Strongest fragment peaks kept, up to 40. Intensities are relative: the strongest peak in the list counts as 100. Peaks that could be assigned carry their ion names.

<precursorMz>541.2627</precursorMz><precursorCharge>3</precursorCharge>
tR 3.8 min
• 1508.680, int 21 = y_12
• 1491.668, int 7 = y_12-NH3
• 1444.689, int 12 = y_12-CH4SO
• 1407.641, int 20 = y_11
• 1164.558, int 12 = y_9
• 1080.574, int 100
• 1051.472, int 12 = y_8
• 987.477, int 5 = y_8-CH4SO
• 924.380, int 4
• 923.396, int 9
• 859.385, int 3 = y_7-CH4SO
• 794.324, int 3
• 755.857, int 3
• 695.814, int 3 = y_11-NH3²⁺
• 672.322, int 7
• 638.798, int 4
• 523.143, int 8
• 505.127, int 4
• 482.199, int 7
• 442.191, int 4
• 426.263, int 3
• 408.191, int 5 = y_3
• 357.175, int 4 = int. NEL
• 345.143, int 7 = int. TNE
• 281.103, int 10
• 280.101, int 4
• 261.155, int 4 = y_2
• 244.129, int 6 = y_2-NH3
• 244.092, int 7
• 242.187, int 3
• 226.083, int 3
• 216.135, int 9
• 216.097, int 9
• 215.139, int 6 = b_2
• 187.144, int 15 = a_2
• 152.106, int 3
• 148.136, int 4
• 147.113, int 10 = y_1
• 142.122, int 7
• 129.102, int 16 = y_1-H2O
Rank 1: LTNELKEEQEM[Oxidation]NK
Assignment confidence: 0.99
PTMs: oxidation on M11 | Formula: C66H112N18O27S | Theoretical neutral mass: 1620.7665 Da | Precursor neutral mass: 1620.766 Da

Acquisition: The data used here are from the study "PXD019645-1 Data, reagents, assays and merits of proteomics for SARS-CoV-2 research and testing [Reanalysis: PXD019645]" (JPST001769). Digestion protease: trypsin. Instrument for these spectra: Orbitrap Fusion Lumos.